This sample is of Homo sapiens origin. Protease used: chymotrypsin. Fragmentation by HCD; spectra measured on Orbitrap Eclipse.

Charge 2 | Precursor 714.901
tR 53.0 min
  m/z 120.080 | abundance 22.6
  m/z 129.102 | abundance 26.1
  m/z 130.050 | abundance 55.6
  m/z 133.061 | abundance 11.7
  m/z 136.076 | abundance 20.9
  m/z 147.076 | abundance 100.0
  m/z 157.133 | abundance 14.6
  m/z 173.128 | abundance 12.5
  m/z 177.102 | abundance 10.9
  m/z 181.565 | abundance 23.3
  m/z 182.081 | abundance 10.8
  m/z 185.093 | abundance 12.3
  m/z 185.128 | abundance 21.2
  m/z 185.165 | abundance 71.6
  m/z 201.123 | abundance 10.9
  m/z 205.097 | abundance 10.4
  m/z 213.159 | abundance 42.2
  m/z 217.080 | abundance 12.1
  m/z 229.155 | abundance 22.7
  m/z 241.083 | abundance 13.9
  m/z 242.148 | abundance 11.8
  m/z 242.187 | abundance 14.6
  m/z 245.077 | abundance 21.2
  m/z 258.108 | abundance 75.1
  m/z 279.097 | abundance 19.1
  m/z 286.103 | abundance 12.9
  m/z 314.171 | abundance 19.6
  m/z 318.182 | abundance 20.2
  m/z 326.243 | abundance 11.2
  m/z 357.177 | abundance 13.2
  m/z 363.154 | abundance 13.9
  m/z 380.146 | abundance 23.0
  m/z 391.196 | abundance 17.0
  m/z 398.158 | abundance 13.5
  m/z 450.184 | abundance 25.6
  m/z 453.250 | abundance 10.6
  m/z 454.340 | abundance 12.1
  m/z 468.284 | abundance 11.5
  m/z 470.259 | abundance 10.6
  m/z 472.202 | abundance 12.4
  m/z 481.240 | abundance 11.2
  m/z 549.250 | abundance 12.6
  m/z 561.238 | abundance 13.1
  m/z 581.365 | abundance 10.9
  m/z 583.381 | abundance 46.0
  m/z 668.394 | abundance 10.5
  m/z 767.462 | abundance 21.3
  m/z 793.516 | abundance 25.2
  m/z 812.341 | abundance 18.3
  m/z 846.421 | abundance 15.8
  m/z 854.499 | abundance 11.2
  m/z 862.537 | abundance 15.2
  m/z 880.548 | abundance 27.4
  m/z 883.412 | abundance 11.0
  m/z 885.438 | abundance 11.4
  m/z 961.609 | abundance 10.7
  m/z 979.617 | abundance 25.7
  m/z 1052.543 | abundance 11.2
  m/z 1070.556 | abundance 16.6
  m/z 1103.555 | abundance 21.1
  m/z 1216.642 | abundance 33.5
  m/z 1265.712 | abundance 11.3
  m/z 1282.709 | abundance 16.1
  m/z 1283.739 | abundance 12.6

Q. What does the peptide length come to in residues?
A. Length: 13 residues.

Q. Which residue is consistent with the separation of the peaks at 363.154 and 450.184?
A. Between the peaks lies a gap of 87.030, matching serine (S), for which the residue mass is 87.032.

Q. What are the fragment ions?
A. {"y1": 147.076, "y3": 363.154, "y4": 450.184, "y5": 549.250, "y8": 846.421, "y10": 1103.555, "y11": 1216.642, "b2": 213.159, "b3": 326.243, "b4": 454.340, "b5": 583.381, "b7": 793.516, "b8": 880.548, "b9": 979.617, "y1-NH3": 130.050, "y2-H2O": 258.108, "b8-H2O": 862.537, "b9-H2O": 961.609, "a2": 185.165, "internal IS-CO": 173.128, "internal IS": 201.123, "internal SE": 217.080, "internal LK": 242.187, "internal LKEP": 468.284}

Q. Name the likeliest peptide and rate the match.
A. IVLKEPISVSSEQ
ID confidence: confident, 99%
Lower-ranked matches: nothing close

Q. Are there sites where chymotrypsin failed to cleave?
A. 1, on the C-terminal side of L3.

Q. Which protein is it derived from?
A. Carbonic anhydrase 2 (CA2, P00918), residues 209 to 221.

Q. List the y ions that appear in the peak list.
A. y1, y3, y4, y5, y8, y10 and y11.